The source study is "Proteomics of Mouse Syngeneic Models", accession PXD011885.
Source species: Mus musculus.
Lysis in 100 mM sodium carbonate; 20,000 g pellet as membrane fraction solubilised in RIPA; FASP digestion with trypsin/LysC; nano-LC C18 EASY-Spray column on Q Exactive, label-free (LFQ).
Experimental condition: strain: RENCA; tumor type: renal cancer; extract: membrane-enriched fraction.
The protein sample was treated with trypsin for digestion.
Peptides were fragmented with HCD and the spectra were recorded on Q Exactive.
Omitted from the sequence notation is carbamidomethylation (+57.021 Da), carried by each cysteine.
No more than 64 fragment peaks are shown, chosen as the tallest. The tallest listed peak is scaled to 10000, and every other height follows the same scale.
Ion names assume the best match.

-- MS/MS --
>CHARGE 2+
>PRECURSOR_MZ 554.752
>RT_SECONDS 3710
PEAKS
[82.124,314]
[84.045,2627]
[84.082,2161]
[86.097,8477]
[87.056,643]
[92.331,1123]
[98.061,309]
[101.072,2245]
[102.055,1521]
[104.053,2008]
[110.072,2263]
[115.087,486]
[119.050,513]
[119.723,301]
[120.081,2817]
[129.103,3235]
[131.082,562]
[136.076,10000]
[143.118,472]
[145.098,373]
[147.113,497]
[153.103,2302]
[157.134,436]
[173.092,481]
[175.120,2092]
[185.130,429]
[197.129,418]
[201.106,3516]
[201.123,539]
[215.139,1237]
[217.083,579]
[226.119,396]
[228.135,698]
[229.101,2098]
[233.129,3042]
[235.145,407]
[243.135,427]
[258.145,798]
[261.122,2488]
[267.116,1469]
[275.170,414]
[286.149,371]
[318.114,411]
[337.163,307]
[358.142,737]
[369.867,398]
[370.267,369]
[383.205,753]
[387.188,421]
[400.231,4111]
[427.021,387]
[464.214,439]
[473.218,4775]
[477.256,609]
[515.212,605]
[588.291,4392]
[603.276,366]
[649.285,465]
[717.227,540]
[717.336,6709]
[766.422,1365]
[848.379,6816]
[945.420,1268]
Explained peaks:
  175.120 y1
  400.231 y4
  588.291 y6
  717.336 y7
  848.379 y8
  945.420 y9
  473.218 y9²⁺
  261.122 b2
  286.149 y3-NH3
  383.205 y4-NH3
  464.214 y9-H2O²⁺
  233.129 a2
  201.106 PM-CO internal
  226.119 PGA internal
  229.101 PM internal
  318.114 MEG internal
  358.142 PME internal
  84.045 imm(E-H2O)
  102.055 imm(E)
  104.053 imm(M)
  136.076 imm(Y)
Potential peptides:
  YPMEGMPGAR (99%)
Modifications: none
Elemental formula: C47H73N13O14S2
Bonds covered: 6 of 9
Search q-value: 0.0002
Source protein: Dysferlin (Dysf, Q9ESD7)
Residues: 848-857
Species: Mus musculus
Measured neutral mass: 1107.489 Da